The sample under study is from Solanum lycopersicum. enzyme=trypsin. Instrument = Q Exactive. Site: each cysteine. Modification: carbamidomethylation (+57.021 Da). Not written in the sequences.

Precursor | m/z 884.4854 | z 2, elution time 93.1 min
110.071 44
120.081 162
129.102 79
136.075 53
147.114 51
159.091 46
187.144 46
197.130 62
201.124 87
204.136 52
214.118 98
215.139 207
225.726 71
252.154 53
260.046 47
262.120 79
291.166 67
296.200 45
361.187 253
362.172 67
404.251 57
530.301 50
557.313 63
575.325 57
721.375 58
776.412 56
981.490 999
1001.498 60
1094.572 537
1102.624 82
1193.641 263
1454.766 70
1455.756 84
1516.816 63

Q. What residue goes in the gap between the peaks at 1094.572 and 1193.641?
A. The gap comes to 99.069. The residue that fits is valine (V), residue mass 99.068.

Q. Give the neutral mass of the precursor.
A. The calculation (m/z − 1.00728) × 2 returns 1766.956 Da.

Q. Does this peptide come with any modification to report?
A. No, nothing to report.

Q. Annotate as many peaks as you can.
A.
981.490,y9
1094.572,y10
1193.641,y11
361.187,int VNF
215.139,b2
120.081,Imm-F
214.118,int VN
201.124,int TV
129.102,y1-H2O
262.120,int NF
1454.766,y13
362.172,int PYT
291.166,y3
557.313,b5-H2O
197.130,b2-H2O
721.375,y7
404.251,y4
575.325,b5
136.075,Imm-Y
204.136,y2
147.114,y1
187.144,a2
296.200,b3-H2O

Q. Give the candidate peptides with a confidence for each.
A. LTVNFVLPYTSELSGK, probability 90%

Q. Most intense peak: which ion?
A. The signal at m/z 981.490 is annotated y9: the last 9 residues (PYTSELSGK), charge 1+.